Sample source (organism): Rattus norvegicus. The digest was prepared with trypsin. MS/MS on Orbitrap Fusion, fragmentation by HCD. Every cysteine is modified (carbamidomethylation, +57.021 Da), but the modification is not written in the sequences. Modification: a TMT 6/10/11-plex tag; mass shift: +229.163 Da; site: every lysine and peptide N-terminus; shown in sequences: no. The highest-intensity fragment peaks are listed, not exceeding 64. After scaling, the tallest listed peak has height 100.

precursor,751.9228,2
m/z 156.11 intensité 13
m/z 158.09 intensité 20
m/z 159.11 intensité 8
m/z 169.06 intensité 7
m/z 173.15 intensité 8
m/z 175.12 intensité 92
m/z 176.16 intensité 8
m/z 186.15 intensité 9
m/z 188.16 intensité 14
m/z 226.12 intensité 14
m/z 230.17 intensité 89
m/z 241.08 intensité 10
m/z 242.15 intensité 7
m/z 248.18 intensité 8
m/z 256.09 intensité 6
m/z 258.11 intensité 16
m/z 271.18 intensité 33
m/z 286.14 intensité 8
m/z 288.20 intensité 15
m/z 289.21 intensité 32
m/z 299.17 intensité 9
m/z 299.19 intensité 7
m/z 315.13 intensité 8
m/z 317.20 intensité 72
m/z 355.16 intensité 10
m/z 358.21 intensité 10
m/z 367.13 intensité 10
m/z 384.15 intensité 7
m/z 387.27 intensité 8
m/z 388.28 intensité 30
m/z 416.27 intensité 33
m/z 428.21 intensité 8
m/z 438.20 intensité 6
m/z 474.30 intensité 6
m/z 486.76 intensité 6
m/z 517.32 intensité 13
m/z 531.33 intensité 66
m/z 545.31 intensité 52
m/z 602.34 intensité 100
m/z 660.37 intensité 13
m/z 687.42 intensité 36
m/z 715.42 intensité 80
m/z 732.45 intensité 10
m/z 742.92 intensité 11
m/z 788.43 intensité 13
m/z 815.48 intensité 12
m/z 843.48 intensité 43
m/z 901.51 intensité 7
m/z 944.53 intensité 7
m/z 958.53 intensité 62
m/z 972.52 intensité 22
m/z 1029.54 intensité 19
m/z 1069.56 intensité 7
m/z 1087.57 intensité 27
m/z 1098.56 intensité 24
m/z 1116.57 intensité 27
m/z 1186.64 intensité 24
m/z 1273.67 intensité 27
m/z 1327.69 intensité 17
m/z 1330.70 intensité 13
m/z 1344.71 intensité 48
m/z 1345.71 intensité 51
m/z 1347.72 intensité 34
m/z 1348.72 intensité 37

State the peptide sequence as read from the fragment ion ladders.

The precursor's neutral mass is 1501.831 Da, given m/z 751.9228 and charge 2+.

y series, reading in from the C-terminus, initial value water plus a proton (19.018):
y1 175.12: +156.10 = R
y2 288.20: +113.08 = L/I
y3 387.27: +99.07 = V
y4 474.30: +87.03 = S
y5 531.33: +57.03 = G
y6 660.37: +129.04 = E
y7 788.43: +128.06 = Q
y8 901.51: +113.08 = L/I
y9 958.53: +57.02 = G
y10 1087.57: +129.04 = E
y11 1186.64: +99.07 = V
Between the last y ion and the whole peptide (MH+): 316.20 = S with the terminal +229.16

The b series is read from the N-terminus and starts from a proton (1.007):
b1 317.20: +316.19 = S with the terminal +229.16
b2 416.27: +99.07 = V
b3 545.31: +129.04 = E
b4 602.34: +57.03 = G
b5 715.42: +113.08 = L/I
b6 843.48: +128.06 = Q
b7 972.52: +129.04 = E
b8 1029.54: +57.02 = G
b9 1116.57: +87.03 = S
Taking water and the last b ion from MH+ leaves 368.26 = a gap, left open

SVEGLQEGSVLR matches; calculated mass 1501.830 Da. The ladders do not distinguish L from I.

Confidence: confident
Assigned peaks:
- y1, 175.12
- y2, 288.20
- y3, 387.27
- y4, 474.30
- y5, 531.33
- y6, 660.37
- y7, 788.43
- y8, 901.51
- y9, 958.53
- y10, 1087.57
- y11, 1186.64
- b1, 317.20
- b2, 416.27
- b3, 545.31
- b4, 602.34
- b5, 715.42
- b6, 843.48
- b7, 972.52
- b8, 1029.54
- b9, 1116.57
- y1-NH3, 158.09
- y2-NH3, 271.18
- y10-H2O, 1069.56
- b9-H2O, 1098.56
- a1, 289.21
- a2, 388.28
- a3, 517.32
- a5, 687.42
- a6, 815.48
- a7, 944.53
- precursor-H2O++, 742.92
- int. LQ, 242.15
- int. QE, 258.11
- int. VEG, 286.14
- int. GLQ, 299.17
- int. QEG, 315.13
- int. EGLQ, 428.21
- whole tag, 230.17